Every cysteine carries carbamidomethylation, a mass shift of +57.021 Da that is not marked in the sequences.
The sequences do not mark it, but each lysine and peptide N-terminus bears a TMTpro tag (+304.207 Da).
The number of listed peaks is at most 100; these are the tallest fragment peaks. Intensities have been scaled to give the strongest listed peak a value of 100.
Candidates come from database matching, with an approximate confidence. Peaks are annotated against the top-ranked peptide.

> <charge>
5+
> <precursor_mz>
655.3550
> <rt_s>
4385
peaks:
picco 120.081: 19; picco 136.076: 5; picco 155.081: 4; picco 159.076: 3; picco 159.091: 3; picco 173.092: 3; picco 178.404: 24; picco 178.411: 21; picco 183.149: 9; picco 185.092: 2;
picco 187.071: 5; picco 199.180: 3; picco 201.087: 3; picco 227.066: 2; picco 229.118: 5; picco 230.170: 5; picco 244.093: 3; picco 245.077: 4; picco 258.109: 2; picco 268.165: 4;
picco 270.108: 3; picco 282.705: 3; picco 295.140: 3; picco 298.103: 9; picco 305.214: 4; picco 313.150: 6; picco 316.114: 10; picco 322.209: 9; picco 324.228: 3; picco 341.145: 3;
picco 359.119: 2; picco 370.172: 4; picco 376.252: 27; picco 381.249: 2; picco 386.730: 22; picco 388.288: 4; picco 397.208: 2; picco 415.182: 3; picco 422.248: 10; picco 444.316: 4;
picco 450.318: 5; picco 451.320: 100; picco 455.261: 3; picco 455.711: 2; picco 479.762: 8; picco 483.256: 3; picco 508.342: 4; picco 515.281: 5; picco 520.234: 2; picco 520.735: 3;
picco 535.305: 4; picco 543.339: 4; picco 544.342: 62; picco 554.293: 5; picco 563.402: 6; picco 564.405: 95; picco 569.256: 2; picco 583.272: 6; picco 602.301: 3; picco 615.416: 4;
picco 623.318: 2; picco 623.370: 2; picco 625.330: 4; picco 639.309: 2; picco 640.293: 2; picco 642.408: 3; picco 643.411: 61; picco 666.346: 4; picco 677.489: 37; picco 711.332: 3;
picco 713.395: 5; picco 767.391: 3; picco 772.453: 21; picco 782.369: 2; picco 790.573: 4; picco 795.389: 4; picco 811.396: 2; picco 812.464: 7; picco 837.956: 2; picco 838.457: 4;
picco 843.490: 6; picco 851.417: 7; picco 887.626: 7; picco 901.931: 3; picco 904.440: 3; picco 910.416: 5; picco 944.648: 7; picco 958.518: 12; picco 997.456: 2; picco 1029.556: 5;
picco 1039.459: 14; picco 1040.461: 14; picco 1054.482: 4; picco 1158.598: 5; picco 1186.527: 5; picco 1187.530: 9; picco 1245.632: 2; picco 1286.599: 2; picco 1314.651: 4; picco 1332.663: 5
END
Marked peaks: {"451.320": "y1", "564.405": "y2", "544.342": "b3", "643.411": "b4", "677.489": "y3", "376.252": "b1", "772.453": "b5", "958.518": "b7", "316.114": "internal-EAD", "298.103": "internal-EAD-H2O", "887.626": "y5", "944.648": "y6", "843.490": "b6", "313.150": "internal-PSQ", "583.272": "internal-PAVEAD", "187.071": "internal-AD", "1158.598": "b9", "554.293": "internal-PSQGLA", "1332.663": "b11", "229.118": "internal-VE", "1029.556": "b8", "305.214": "tag ion", "1314.651": "b11-H2O", "790.573": "y4", "444.316": "y5²⁺", "370.172": "internal-PSQG", "155.081": "internal-GP", "268.165": "internal-PAV", "615.416": "a4", "324.228": "internal-PLL", "244.093": "internal-ADG", "201.087": "internal-EA", "295.140": "internal-PSQ-H2O", "159.076": "internal-AD-CO", "173.092": "internal-EA-CO", "415.182": "internal-VEAD", "282.705": "y2²⁺", "483.256": "internal-PSQGL", "341.145": "internal-GEGP", "1245.632": "b10", "185.092": "internal-SP", "397.208": "internal-PAVE", "381.249": "internal-GPLL", "359.119": "internal-DGEG", "258.109": "internal-ADA", "623.370": "y9²⁺"}
Candidates:
1. APAVEADAESSPSQGLAAADGEGPLLLK: almost certain
PTMs: only the fixed ones
Matched intensity: 65%
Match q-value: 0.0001
Protein: DDB1- and CUL4-associated factor 12-like protein 1 (DCAF12L1, Q5VU92)
Residues: 13-40
Species: Homo sapiens
Neutral mass: 3271.739 Da

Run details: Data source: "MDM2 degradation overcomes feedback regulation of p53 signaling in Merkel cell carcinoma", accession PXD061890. The sample originates from Homo sapiens. The digestion used trypsin. The peptide ions were fragmented by HCD; the mass spectrometer was Orbitrap Fusion Lumos.